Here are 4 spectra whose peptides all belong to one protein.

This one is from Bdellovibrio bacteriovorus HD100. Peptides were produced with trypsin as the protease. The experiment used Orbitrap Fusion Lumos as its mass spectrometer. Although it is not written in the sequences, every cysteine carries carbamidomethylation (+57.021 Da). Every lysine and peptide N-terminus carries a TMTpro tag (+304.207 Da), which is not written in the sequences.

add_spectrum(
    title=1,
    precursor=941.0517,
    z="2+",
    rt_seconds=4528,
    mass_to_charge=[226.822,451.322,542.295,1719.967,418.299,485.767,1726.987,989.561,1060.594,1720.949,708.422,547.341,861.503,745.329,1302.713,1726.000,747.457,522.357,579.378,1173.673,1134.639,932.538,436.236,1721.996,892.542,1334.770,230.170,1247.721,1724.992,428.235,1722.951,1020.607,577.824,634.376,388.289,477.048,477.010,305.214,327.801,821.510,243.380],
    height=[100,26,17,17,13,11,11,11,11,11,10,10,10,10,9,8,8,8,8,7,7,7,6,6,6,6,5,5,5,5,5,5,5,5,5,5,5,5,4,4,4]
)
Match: LESLNQALEQK
Est. probability: 99%
What each peak is: cleaved tag 305.214; b1 418.299; y1 451.322; b2 547.341; y2 579.378; b3 634.376; y3 708.422; b4 747.457; y4 821.510; b5 861.503; y5 892.542; parent-NH3++ 932.538; b6 989.561; y6 1020.607; b7 1060.594; y7 1134.639; b8 1173.673; y8 1247.721; b9 1302.713; y9 1334.770

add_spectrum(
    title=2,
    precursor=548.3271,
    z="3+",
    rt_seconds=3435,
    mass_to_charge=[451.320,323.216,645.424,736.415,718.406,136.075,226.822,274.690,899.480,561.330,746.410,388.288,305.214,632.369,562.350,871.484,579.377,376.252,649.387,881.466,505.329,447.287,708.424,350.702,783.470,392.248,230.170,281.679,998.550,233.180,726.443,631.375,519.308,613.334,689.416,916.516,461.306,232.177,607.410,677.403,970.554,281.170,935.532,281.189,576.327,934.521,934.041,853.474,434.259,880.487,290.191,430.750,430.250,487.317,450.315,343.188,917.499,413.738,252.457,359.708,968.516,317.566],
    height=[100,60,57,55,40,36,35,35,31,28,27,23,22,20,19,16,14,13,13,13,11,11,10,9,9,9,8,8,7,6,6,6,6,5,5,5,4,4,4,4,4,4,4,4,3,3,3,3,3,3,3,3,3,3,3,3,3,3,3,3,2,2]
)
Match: SLGSSYVPPK
Est. probability: 99%
What each peak is: imm(Y) 136.075; y2++ 274.690; cleaved tag 305.214; y3++ 323.216; b1 392.248; y1 451.320; b2-H2O 487.317; b2 505.329; b3 562.350; b4-H2O 631.375; y3 645.424; b4 649.387; a5 708.424; b5-H2O 718.406; b5 736.415; a6 871.484; b6-H2O 881.466; b6 899.480; a7 970.554; b7 998.550
Probably co-isolated: AANANLGFQK/3 at m/z 547.99, with b2 447.287; b3 561.330; y2 579.377; b4 632.369; y3 726.443; b5 746.410; y4 783.470; b7 916.516

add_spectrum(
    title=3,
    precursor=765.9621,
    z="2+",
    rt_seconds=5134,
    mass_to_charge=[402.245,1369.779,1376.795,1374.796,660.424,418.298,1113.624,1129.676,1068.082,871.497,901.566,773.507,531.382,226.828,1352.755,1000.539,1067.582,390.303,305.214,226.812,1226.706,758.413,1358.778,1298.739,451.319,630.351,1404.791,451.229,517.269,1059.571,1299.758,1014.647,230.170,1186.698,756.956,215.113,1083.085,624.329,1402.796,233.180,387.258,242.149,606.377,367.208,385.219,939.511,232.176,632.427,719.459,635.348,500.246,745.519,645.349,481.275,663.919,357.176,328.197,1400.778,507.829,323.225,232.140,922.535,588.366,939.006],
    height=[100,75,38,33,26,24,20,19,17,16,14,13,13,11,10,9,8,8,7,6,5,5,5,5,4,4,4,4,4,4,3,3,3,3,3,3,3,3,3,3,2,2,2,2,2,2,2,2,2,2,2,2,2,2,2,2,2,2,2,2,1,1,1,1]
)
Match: LLEIQLDGLGR
Est. probability: 99%
What each peak is: y2-NH3 215.113; y2 232.140; int IQ 242.149; cleaved tag 305.214; y3-NH3 328.197; int QLD 357.176; y4-NH3 385.219; a1 390.303; y4 402.245; b1 418.298; y5-NH3 500.246; y5 517.269; b2 531.382; y6 630.351; a3 632.427; b3 660.424; parent-H2O++ 756.956; y7 758.413; b4 773.507; y8 871.497; b5 901.566; y9 1000.539; b6 1014.647; y10 1113.624; b7 1129.676; b8 1186.698

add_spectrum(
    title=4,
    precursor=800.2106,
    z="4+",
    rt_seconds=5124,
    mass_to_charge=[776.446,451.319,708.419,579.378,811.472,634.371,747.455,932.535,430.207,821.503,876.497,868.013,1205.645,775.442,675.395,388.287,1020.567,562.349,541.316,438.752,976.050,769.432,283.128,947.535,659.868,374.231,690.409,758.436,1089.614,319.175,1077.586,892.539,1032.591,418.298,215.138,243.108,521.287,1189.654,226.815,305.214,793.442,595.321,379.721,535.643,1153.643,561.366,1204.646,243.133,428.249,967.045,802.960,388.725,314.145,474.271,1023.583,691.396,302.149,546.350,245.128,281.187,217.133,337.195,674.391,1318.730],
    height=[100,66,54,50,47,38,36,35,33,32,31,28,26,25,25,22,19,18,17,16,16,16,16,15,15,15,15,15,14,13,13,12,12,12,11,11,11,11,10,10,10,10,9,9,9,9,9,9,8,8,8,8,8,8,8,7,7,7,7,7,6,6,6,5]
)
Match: SELLEANQKLESLNQALEQK
Est. probability: 99%
What each peak is: int EL-CO 215.138; int NQ 243.108; int EL 243.133; cleaved tag 305.214; int ANQ 314.145; y1 451.319; b2 521.287; y2-H2O 561.366; y2-NH3 562.349; y2 579.378; b3 634.371; y3-H2O 690.409; y3-NH3 691.396; y3 708.419; b4 747.455; b9-NH3++ 802.960; b9++ 811.472; y4 821.503; b10++ 868.013; b5 876.497; y5 892.539; b11++ 932.535; b6 947.535; b12-H2O++ 967.045; b12++ 976.050; b13-H2O++ 1023.583; b13++ 1032.591; b14++ 1089.614; b15++ 1153.643

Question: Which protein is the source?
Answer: histidine kinase (Bd3750, Q6MH15).

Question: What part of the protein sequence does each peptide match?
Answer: LLEIQLDGLGR (82-92), SELLEANQKLESLNQALEQK (228-247), LESLNQALEQK (237-247), SLGSSYVPPK (372-381).

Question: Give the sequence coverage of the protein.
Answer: They cover 8% of the protein, 41 of its 515 residues.